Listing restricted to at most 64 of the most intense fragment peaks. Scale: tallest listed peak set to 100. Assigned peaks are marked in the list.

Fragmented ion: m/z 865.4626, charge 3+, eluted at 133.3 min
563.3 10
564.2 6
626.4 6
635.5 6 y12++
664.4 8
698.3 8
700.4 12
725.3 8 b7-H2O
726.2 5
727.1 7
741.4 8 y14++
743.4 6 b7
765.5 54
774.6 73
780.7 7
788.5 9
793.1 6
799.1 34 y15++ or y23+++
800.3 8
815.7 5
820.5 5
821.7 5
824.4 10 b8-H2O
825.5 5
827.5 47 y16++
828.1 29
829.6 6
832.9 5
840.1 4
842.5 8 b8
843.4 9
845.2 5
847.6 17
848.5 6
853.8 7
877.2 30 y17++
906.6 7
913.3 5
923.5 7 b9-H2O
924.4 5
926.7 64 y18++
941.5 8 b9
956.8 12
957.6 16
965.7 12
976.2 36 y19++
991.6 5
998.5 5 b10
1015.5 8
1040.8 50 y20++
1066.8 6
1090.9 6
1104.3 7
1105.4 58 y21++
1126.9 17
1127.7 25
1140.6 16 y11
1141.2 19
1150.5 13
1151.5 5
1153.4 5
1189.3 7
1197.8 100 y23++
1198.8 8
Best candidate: SINAEEVVVGDLVEVKGGDRIPADL
P(correct): 99%
Other candidates: none
Mods: none | Chemical formula: C112H188N30O40 | Theoretical neutral mass: 2593.3599 Da | Precursor mass error: +2.3 ppm | Bond coverage: 11 of 24 | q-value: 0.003 | Protein's organism: Homo sapiens | Measured neutral mass: 2593.366 Da | Specificity: one end was not made by the enzyme

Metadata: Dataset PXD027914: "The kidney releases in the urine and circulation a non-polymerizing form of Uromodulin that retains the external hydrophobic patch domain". Taxon: Homo sapiens. Conditions of this sample: method: Orbitrap Fusion Lumos, chymotrypsin digest, CID. Proteins were proteolysed with chymotrypsin. Fragmentation method: CID. Fragments were measured at unit resolution, so match them within 0.5 m/z.